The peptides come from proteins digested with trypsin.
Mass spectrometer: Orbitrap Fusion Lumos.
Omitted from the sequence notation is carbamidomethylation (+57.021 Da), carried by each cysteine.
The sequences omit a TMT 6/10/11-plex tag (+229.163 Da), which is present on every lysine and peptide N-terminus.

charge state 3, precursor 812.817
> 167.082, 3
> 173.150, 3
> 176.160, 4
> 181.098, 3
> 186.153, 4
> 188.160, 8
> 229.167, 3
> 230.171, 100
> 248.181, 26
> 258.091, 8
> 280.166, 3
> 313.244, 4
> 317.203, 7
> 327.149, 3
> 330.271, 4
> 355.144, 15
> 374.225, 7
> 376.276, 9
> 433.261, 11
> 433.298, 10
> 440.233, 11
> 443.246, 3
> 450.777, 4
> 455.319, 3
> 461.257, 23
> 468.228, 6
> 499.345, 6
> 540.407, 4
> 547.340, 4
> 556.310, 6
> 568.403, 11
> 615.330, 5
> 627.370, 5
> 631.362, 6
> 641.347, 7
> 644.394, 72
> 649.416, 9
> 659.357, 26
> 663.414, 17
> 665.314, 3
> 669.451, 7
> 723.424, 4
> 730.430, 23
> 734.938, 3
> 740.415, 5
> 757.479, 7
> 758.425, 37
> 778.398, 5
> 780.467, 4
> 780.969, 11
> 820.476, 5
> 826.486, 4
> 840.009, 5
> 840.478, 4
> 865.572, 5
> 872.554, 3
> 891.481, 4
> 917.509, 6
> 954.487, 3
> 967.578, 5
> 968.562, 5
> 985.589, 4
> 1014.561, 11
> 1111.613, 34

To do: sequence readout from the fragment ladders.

From precursor m/z 812.817 and charge 3+, the neutral mass comes to 2435.429 Da.

y series from the C-terminal end, starting value H2O + H+ (19.018):
y1 376.276: +357.258 = K(+229.16)
y2 433.298: +57.022 = G
y3 547.340: +114.042 = N
y4 644.394: +97.054 = P
y5 757.479: +113.085 = L/I
y6 917.509: +160.030 = C(+57.02)
y7 1014.561: +97.052 = P
y8 1111.613: +97.052 = P
From: last y ion; to: whole peptide (MH+); difference: 1324.82 = residues left unassigned

Series: b; read from: N-terminus; start: a proton (1.007):
b1 317.203: +316.196 = S with the terminal +229.16
b2 374.225: +57.022 = G
b3 461.257: +87.032 = S
b5 659.357: +198.100 = tentatively P + T, order unknown
b6 758.425: +99.068 = V
b8 968.562: +210.137 = tentatively L/I + P, order unknown

From b 968.562, y 1111.613 and the neutral mass: 357.27 = K(+229.16)

That gives SGS[gap 198.100]V[gap 210.137]KPPCLPNGK; these steps do not settle the rest. Each L may be isoleucine.

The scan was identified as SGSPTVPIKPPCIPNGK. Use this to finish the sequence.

PT weighs 198.100, for the gap of 198.100.
PI weighs 210.137, for the gap of 210.137.
Whole peptide: calculated 2435.418 Da, measured 2435.429.

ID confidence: 99%
Marked peaks:
- 376.276: y1
- 433.298: y2
- 547.340: y3
- 644.394: y4
- 757.479: y5
- 917.509: y6
- 1014.561: y7
- 1111.613: y8
- 556.310: y8^2
- 734.938: y9^2
- 840.009: y11^2
- 317.203: b1
- 374.225: b2
- 461.257: b3
- 659.357: b5
- 758.425: b6
- 968.562: b8
- 663.414: b9^2
- 840.478: b12^2
- 627.370: y4-17
- 443.246: b3-18
- 641.347: b5-18
- 740.415: b6-18
- 433.261: a3
- 631.362: a5
- 730.430: a6
- 258.091: PC internal
- 355.144: PPC internal
- 455.319: KP internal
- 468.228: PPCI internal
- 568.403: PIK internal
- 865.572: PTVPIK internal
- 230.171: whole tag